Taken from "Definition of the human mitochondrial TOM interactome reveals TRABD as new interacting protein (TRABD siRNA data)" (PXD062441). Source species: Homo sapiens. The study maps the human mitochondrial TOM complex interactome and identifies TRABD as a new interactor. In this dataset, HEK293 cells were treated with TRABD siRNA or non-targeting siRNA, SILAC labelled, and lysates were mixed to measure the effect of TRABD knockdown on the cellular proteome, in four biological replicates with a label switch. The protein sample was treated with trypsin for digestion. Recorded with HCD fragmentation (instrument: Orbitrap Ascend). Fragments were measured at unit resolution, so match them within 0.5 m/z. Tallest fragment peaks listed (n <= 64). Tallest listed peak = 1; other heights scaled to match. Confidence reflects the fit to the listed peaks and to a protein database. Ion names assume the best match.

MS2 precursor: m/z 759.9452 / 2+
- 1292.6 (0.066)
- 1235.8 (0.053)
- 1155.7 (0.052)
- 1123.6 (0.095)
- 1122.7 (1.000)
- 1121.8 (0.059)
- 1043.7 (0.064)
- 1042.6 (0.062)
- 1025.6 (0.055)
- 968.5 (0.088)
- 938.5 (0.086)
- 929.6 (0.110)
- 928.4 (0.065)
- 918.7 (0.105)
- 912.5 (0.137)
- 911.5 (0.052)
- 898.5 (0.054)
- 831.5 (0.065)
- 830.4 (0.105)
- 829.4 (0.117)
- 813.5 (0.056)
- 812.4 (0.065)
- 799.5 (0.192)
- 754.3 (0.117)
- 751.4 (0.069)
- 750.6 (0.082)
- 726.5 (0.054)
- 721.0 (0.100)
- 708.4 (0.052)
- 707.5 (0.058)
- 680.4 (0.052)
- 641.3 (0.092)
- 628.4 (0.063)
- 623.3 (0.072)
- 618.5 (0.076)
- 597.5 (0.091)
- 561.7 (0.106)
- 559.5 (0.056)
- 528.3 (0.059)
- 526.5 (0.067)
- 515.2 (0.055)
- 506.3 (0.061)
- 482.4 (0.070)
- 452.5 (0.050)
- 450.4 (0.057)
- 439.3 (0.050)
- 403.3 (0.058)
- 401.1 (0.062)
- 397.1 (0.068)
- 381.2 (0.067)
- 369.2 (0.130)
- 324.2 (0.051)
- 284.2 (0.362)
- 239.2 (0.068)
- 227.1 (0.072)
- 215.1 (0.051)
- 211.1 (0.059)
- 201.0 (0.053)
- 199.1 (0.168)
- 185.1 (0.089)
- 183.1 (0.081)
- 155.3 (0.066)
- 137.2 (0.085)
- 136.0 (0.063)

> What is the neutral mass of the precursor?
1517.876 Da, the result of (m/z minus 1.00728) times 2.

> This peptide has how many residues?
14 residues long.

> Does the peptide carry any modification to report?
Yes, a heavy SILAC label on K14.

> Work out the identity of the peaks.
155.3  y1 +K(+8)
369.2  y3 +VD
482.4  y4 +I
597.5  y5 +D
799.5  y7 +SD
912.5  y8 +I
1025.6  y9 +L
1122.7  y10 +P
1235.8  y11 +I
618.5  y11++
284.2  b3 +LGL
137.2  y1-H2O
1123.6  y10 isotope

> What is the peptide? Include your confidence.
LGLIPLISDDIVDK(+8) (near certain)